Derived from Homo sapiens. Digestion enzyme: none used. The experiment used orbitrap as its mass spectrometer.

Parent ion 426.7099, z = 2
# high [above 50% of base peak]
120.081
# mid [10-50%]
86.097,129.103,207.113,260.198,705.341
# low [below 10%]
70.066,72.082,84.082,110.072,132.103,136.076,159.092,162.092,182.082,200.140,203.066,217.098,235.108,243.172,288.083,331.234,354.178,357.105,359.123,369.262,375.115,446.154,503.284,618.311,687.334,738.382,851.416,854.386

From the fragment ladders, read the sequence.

Taking the precursor at m/z 426.7099 with its charge of 2+, we get a neutral mass of 851.405 Da.

From a start of water plus a proton (19.018), the y ions read from the C-terminal end:
y1 132.103: +113.085 = L/I
y2 260.198: +128.095 = K
y3 331.234: +71.036 = A
y5 503.284: +172.050 = possibly D + G
y6 618.311: +115.027 = D
y7 705.341: +87.030 = S
End of the y ladder to MH+: 147.07 = F

Reading, N- to C-terminus: FSD<172.050>AKL (unresolved stretches are given as masses). Any L could be I.

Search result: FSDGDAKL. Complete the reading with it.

- GD: calculated 172.048, observed 172.050
Whole peptide: calculated 851.402 Da, measured 851.405.

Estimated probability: 99%
Fragment matches: 84.082 (immonium K-NH3) | 86.097 (immonium L/I) | 120.081 (immonium F) | 132.103 (y1) | 200.140 (internal AK) | 203.066 (internal SD) | 207.113 (a2) | 217.098 (b2-H2O) | 235.108 (b2) | 243.172 (y2-NH3) | 260.198 (y2) | 288.083 (internal DGD) | 331.234 (y3) | 359.123 (internal DGDA) | 375.115 (internal SDGD) | 503.284 (y5) | 618.311 (y6) | 687.334 (y7-H2O) | 705.341 (y7)